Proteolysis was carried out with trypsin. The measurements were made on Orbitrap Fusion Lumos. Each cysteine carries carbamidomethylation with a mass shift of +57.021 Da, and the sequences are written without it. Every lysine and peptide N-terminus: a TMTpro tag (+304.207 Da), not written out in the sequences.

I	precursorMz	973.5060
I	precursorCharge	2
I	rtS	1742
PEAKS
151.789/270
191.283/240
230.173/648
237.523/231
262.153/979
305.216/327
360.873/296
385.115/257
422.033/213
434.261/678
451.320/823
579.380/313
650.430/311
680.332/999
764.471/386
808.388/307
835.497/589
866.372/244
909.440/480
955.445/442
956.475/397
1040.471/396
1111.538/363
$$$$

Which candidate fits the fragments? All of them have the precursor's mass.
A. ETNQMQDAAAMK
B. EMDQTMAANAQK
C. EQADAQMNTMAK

Option B: EMDQTMAANAQK. Matching b and y ions: 2 for A, 9 for B and 2 for C.

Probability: 99%
Fragment ions: tag ion at 305.216 | b1 at 434.261 | y1 at 451.320 | y2 at 579.380 | y3 at 650.430 | b3 at 680.332 | y4 at 764.471 | b4 at 808.388 | y5 at 835.497 | b5 at 909.440 | b6 at 1040.471